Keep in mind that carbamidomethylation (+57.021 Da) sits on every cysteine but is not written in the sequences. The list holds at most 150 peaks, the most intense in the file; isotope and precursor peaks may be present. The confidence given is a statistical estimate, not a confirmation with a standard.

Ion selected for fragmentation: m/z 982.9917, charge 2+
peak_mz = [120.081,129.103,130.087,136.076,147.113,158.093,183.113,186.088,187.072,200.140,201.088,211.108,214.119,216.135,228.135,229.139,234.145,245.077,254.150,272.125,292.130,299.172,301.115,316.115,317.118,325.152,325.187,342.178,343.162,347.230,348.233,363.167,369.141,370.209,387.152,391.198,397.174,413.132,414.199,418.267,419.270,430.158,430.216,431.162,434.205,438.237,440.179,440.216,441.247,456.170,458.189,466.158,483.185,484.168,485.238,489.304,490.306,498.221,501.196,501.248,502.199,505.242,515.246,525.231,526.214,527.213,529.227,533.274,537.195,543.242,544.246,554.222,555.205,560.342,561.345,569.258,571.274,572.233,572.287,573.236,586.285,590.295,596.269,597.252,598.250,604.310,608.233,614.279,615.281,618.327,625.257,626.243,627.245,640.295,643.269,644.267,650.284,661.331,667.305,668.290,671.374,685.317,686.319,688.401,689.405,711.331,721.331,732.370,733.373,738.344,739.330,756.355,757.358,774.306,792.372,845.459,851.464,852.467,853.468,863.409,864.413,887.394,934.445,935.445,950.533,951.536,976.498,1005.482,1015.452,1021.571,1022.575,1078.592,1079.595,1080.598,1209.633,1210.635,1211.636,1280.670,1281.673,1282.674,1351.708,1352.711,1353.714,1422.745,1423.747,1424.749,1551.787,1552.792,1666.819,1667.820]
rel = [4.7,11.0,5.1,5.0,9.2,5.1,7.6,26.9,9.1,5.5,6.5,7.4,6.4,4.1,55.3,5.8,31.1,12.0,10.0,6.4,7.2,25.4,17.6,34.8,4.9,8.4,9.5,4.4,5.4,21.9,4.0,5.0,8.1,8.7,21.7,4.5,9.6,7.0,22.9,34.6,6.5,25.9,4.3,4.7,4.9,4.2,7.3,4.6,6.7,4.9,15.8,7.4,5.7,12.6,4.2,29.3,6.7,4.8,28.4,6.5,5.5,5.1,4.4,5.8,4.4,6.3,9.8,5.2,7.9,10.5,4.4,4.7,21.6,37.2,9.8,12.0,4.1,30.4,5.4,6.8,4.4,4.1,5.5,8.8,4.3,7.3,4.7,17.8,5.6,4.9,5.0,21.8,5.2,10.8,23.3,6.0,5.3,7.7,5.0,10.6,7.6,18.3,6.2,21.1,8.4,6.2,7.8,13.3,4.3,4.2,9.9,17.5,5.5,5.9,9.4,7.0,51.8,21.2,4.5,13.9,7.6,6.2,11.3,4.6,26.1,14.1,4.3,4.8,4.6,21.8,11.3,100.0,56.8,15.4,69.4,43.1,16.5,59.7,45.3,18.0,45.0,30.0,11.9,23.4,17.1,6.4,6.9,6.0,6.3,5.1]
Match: INADEAAAMGAVYQAAALSK (almost certain)
Precursor error: +0.8 ppm | Bonds covered: 18 of 19 | Protein's organism: Homo sapiens | Observed mass: 1963.969 Da | Order not fixed by the main ion series: I1-N2
Annotated peaks: 147.113 y1 +K | 234.145 y2 +S | 347.230 y3 +L | 418.267 y4 +A | 489.304 y5 +A | 560.342 y6 +A | 688.401 y7 +Q | 851.464 y8 +Y | 950.533 y9 +V | 1021.571 y10 +A | 1078.592 y11 +G | 1209.633 y12 +M | 1280.670 y13 +A | 1351.708 y14 +A | 1422.745 y15 +A | 1551.787 y16 +E | 1666.819 y17 +D | 228.135 b2 +IN | 299.172 b3 +A | 414.199 b4 +D | 543.242 b5 +E | 614.279 b6 +A | 685.317 b7 +A | 756.355 b8 +A | 887.394 b9 +M | 1015.452 b11 +GA | 129.103 y1-H2O | 130.087 y1-NH3 | 216.135 y2-H2O | 671.374 y7-NH3 | 211.108 b2-NH3 | 397.174 b4-NH3 | 525.231 b5-H2O | 526.214 b5-NH3 | 596.269 b6-H2O | 597.252 b6-NH3 | 667.305 b7-H2O | 668.290 b7-NH3 | 738.344 b8-H2O | 739.330 b8-NH3 | 200.140 a2 | 515.246 a5 | 586.285 a6 | 158.093 int NA-CO | 186.088 int NA | 187.072 int AD | 201.088 int EA | 214.119 int AAA | 245.077 int DE | 272.125 int EAA | 292.130 int YQ | 301.115 int NAD | 316.115 int ADE | 342.178 int QAAA | 343.162 int EAAA | 363.167 int YQA | 387.152 int ADEA | 391.198 int VYQ | 430.158 int NADE | 434.205 int YQAA | 136.076 immonium Y | 229.139 b2 iso1 | 317.118 int ADE iso1 | 348.233 y3 iso1 | 419.270 y4 iso1 | 431.162 int NADE iso1 | 490.306 y5 iso1 | 544.246 b5 iso1 | 561.345 y6 iso1 | 598.250 b6-NH3 iso1 | 615.281 b6 iso1 | 686.319 b7 iso1 | 689.405 y7 iso1 | 757.358 b8 iso1 | 852.467 y8 iso1 | 853.468 y8 iso2 | 951.536 y9 iso1 | 1022.575 y10 iso1 | 1079.595 y11 iso1 | 1080.598 y11 iso2 | 1210.635 y12 iso1 | 1211.636 y12 iso2 | 1281.673 y13 iso1 | 1282.674 y13 iso2 | 1352.711 y14 iso1 | 1353.714 y14 iso2 | 1423.747 y15 iso1 | 1424.749 y15 iso2 | 1552.792 y16 iso1 | 1667.820 y17 iso1

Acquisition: The sample was taken from Homo sapiens. Sample details: material: bladder tissue; method: LC-MS/MS, Q Exactive HF. Which fragmentation method? HCD.